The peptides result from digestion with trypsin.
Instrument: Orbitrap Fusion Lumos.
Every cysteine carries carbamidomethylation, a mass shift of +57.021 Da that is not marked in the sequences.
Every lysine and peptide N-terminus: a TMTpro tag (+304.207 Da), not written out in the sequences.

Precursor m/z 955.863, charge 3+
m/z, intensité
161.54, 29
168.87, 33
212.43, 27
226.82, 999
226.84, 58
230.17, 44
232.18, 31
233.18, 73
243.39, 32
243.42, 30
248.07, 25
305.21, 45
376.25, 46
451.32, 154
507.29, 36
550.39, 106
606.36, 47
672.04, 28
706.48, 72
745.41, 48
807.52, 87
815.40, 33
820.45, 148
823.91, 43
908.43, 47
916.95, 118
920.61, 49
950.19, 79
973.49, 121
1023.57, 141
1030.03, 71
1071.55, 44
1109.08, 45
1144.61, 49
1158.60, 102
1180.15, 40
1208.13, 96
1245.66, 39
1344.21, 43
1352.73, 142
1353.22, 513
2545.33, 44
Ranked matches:
1) AMVVDQFREHEGEIITGVVK	0.99
Theoretical neutral mass: 2864.5715 Da | Share of listed intensity explained: 45%
Annotation: [(305.21, "whole tag"), (376.25, "b1"), (451.32, "y1"), (507.29, "b2"), (550.39, "y2"), (606.36, "b3"), (706.48, "y4"), (807.52, "y5"), (815.40, "b11-17(2+)"), (820.45, "b5"), (823.91, "b11(2+)"), (908.43, "b13-17(2+)"), (916.95, "b13(2+)"), (920.61, "y6"), (950.19, "precursor-17(3+)"), (973.49, "b14(2+)"), (1023.57, "y15(2+)"), (1030.03, "b15(2+)"), (1071.55, "b16-18(2+)"), (1109.08, "b17(2+)"), (1158.60, "b18(2+)"), (1180.15, "y18(2+)"), (1208.13, "b19(2+)"), (1245.66, "y19(2+)")]